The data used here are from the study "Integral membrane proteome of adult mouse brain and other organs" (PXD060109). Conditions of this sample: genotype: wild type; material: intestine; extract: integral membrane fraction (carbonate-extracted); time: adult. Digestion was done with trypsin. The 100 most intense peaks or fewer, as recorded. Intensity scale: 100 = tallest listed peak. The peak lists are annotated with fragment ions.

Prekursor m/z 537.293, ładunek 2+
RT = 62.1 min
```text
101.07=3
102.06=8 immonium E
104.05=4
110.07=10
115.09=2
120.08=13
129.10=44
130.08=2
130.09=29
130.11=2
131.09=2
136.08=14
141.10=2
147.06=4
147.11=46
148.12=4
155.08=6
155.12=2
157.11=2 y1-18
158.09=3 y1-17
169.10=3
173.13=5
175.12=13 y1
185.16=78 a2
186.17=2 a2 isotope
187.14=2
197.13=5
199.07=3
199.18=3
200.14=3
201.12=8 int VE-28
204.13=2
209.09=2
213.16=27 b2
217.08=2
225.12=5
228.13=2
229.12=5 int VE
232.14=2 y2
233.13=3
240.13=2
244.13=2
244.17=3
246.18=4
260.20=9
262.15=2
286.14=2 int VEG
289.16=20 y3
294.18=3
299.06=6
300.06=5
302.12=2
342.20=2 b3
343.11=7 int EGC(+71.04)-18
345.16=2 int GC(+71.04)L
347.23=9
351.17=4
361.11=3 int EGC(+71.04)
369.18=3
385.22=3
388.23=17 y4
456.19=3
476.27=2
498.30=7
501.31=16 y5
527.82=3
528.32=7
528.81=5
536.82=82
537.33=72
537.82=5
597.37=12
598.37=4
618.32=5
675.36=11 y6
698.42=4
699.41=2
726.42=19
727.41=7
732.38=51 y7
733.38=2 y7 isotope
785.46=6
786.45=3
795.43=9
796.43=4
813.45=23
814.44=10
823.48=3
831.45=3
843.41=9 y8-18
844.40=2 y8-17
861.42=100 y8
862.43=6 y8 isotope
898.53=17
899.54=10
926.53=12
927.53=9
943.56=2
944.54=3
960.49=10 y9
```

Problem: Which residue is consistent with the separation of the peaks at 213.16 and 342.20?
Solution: Between the peaks lies a gap of 129.04, matching glutamate (E), for which the residue mass is 129.04.

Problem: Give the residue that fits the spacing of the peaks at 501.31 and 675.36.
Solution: The spacing of 174.05 matches cysteine (C) with propionamide, whose residue mass is 174.05.

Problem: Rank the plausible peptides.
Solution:
1) LVEGC(+71.04)LVGGR (confidence 90%)

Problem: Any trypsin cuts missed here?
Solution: No, none.

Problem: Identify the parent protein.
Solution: NADH dehydrogenase [ubiquinone] flavoprotein 1, mitochondrial (Ndufv1, Q91YT0), residues 138 to 147.